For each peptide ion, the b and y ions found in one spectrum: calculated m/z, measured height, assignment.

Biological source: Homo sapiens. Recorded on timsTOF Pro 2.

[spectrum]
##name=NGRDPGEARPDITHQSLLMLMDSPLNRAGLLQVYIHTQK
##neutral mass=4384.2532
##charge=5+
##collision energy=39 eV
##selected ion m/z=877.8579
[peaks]
443.200/100% b4
513.278/40% y4
583.271/54% b11²⁺
690.337/55% b13²⁺
758.866/26% b14²⁺
789.425/27% y6
822.896/12% b15²⁺
877.507/48% y15²⁺
888.494/49% y7
922.954/26% b17²⁺
926.034/34% y16²⁺
969.550/36% y17²⁺
979.496/11% b18²⁺
1016.552/39% y8
1027.063/69% y18²⁺
1045.016/81% b19²⁺
1092.583/63% y19²⁺
1149.125/81% y20²⁺
1214.646/61% y21²⁺
1299.742/6% y11
1371.246/46% y24²⁺

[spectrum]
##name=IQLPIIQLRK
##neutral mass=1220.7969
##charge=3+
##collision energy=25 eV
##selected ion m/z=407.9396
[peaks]
242.150/29% b2
416.298/39% y3
434.292/51% y7²⁺
452.287/33% b4
490.834/100% y8²⁺
544.357/52% y4
565.371/31% b5
657.441/38% y5
770.525/38% y6
867.577/23% y7

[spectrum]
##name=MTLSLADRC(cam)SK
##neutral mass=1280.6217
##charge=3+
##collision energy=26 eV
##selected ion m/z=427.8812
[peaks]
468.732/97% y8²⁺
546.296/100% b5
665.304/78% y5
736.341/100% y6
849.425/41% y7
936.457/75% y8